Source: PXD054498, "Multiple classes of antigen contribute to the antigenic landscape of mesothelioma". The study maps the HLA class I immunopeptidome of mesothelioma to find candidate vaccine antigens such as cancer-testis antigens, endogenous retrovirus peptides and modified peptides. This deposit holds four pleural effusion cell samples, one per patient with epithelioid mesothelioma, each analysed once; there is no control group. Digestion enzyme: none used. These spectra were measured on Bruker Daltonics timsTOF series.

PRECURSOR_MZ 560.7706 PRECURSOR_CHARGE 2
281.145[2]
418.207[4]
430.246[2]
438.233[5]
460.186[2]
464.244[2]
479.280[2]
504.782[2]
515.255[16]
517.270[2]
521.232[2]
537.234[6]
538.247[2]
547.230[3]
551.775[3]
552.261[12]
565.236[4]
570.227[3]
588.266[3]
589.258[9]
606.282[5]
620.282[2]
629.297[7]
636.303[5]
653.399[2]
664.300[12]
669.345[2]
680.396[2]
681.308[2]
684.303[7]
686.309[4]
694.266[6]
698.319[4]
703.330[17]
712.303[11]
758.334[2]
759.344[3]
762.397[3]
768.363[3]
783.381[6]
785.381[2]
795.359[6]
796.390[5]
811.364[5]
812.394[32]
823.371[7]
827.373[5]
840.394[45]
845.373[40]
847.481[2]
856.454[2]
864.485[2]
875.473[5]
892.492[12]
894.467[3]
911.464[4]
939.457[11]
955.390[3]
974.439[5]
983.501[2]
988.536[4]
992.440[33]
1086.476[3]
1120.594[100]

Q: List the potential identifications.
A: KFSENPHVY
Assignment confidence: firm

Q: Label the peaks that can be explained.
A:
281.145 y_2+
418.207 y_3+
515.255 y_4+
551.775 precursor-H2O++
552.261 precursor-NH3++
588.266 b_5-H2O+
589.258 b_5-NH3+
606.282 b_5+
629.297 y_5+
686.309 b_6-NH3+
703.330 b_6+
758.334 y_6+
812.394 a_7+
823.371 b_7-NH3+
827.373 y_7-H2O+
840.394 b_7+
845.373 y_7+
911.464 a_8+
939.457 b_8+
974.439 y_8-H2O+
992.440 y_8+

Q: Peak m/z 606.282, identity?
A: Ion b_5+ is the peak at m/z 606.282: the first 5 residues (KFSEN), charge 1+.

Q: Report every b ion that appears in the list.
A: b5, b6, b7 and b8.

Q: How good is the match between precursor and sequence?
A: Referenced to the computed m/z of 560.7747, the error is -7.4 ppm.